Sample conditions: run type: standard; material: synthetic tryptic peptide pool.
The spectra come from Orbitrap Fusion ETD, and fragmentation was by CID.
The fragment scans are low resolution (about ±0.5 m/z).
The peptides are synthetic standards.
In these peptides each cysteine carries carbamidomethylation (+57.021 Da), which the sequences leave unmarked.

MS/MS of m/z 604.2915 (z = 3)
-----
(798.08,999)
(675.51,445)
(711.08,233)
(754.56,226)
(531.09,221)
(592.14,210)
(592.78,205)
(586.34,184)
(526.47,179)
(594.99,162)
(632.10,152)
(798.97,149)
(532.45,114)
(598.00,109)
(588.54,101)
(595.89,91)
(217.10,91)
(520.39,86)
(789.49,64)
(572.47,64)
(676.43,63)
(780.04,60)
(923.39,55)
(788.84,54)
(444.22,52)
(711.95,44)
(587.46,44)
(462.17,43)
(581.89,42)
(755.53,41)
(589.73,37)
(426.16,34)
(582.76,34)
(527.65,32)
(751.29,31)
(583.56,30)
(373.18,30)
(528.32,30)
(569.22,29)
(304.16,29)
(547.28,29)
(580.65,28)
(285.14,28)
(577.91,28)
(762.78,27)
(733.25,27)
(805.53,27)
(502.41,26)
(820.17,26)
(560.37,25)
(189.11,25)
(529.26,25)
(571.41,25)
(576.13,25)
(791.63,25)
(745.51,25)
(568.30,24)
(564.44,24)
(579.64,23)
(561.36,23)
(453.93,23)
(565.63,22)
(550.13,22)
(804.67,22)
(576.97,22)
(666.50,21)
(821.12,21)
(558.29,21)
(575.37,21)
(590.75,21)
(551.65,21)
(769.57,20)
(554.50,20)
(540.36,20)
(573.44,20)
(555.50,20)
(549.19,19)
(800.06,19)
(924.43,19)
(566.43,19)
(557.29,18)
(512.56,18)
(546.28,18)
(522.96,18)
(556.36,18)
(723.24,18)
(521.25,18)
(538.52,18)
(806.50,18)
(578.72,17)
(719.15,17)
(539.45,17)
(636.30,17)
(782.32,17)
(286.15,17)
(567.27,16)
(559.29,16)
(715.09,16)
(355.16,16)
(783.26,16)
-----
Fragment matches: 189.11 a2; 217.10 b2; 304.16 b3; 373.18 b4-H2O; 462.17 b5; 531.09 y10^2+ or b6-H2O; 532.45 y16^3+; 588.54 y11^2+; 632.10 y12^2+; 675.51 y13^2+; 711.08 y14^2+; 751.29 b8; 754.56 y15^2+; 769.57 y7; 798.08 y16^2+
Hits: {"SESSASSDGPHPVITPSR": 0.99}
Precursor mass error: +1.8 ppm
Intensity explained: 45%
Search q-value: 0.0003
Neutral mass: 1809.853 Da
Cleavage: one end was not made by the enzyme
Order not fixed by the main ion series: S1-E2, G9-H11, P12-R18